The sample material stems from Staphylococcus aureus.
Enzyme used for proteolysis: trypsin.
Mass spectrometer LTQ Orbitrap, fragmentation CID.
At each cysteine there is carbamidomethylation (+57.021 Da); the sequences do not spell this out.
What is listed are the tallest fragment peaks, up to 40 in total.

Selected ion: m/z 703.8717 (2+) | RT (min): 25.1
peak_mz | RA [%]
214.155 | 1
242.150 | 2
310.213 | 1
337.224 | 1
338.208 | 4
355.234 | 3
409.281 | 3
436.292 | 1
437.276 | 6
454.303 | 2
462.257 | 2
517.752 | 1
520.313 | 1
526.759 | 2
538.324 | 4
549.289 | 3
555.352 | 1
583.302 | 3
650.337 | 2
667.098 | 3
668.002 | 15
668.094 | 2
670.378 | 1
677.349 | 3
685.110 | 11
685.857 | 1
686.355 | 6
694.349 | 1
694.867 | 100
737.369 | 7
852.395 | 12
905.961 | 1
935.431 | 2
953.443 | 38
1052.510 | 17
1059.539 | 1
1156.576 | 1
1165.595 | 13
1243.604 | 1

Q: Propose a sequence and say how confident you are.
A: QIIVTDSTSDLSK
Confidence in the match: confident, 99%

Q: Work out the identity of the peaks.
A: a(2) at 214.155, b(2) at 242.150, b(3)-H2O at 337.224, b(3)-NH3 at 338.208, b(3) at 355.234, b(4)-H2O at 436.292, b(4)-NH3 at 437.276, b(4) at 454.303, y(4) at 462.257, y(10)-H2O²⁺ at 517.752, y(10)²⁺ at 526.759, b(5)-NH3 at 538.324, y(5) at 549.289, b(5) at 555.352, y(11)²⁺ at 583.302, y(6) at 650.337, b(6) at 670.378, precursor-H2O²⁺ at 694.867, y(7) at 737.369, y(8) at 852.395, y(9)-H2O at 935.431, y(9) at 953.443, y(10) at 1052.510, b(11)-NH3 at 1156.576, y(11) at 1165.595, b(12)-NH3 at 1243.604

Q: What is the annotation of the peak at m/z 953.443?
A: m/z 953.443 is labelled y(9), which refers to the last 9 residues (TDSTSDLSK), charge 1+.

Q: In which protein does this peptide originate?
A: DegV domain-containing protein SAV1425 (SAV1425, P67370), residues 4 to 16.

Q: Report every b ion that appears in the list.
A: b2, b3, b4, b5 and b6.

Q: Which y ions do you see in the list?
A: y4, y5, y6, y7, y8, y9, y10 and y11.